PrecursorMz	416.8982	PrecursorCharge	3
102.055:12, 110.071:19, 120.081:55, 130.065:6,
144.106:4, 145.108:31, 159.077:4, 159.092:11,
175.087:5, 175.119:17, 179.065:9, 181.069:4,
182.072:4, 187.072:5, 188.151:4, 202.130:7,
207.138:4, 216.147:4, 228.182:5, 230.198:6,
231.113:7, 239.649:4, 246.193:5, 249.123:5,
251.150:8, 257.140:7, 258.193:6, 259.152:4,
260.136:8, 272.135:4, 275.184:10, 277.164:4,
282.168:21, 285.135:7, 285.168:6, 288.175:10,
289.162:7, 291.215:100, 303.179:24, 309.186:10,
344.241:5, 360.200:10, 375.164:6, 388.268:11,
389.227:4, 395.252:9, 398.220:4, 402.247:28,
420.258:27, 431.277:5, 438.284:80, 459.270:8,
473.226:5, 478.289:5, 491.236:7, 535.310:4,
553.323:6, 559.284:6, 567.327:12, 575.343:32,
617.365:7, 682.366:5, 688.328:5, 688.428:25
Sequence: [+144.1021]-HLTGEFEK[+144.1021], probability 99%
Explained intensity: 43%
Bond coverage: 6 of 7
Peak identities: 102.055 imm(E), 110.071 imm(H), 120.081 imm(F), 145.108 tag ion, 239.649 b3-H2O^2, 277.164 b4^2, 282.168 b1, 291.215 y1, 395.252 b2, 402.247 y2-H2O, 420.258 y2, 478.289 b3-H2O, 535.310 b4-H2O, 553.323 b4, 567.327 y3, 682.366 b5

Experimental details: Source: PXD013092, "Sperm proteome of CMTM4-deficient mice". organism=Mus musculus. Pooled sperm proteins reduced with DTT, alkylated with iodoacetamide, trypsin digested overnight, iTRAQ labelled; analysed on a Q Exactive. Conditions of this sample: material: sperm; itraq mix: Cmtm4 knockout and wild type. The protease used was trypsin. Data acquired on Q Exactive.